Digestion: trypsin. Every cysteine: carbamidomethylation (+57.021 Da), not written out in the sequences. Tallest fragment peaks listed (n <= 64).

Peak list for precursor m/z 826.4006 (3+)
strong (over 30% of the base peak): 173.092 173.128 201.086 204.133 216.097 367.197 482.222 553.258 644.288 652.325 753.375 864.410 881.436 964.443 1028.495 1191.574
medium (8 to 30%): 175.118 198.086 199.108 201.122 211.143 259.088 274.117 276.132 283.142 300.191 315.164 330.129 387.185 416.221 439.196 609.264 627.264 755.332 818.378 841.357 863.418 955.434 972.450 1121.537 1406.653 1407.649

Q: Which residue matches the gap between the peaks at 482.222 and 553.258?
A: Observed difference: 71.036. Matching residue: alanine (A). Residue mass: 71.037.

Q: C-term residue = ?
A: Lysine (K)

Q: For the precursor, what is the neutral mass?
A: (m/z − 1.00728) × 3 = 2476.180 Da.

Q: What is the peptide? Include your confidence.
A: AEESNLQSLVSQYFQTVADYGK, 99%

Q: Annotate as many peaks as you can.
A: y(2) 204.13, y(3) 367.20, y(4) 482.22, y(5) 553.26, y(6) 652.33, y(7) 753.38, y(8) 881.44, y(9) 1028.50, y(10) 1191.57, y(12) 1406.65, b(2) 201.09, b(3) 330.13, b(6) 644.29, b(9) 972.45, y(8)-H2O 863.42, y(8)-NH3 864.41, b(6)-NH3 627.26, b(8)-H2O 841.36, b(9)-NH3 955.43, a(2) 173.09, internal-SL-CO 173.13, internal-QS-H2O 198.09, internal-SL 201.12, internal-QS 216.10, internal-FQ 276.13, internal-SLV 300.19, internal-SNL 315.16, internal-TVAD 387.19, internal-QYF 439.20, y(12) isotope 1407.65

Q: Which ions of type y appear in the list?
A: y2, y3, y4, y5, y6, y7, y8, y9, y10 and y12.

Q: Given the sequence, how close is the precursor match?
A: We calculate m/z 826.3992, so the error is +1.7 ppm.

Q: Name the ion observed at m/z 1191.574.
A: You are looking at y(10) at m/z 1191.574, which corresponds to the last 10 residues (YFQTVADYGK), charge 1+.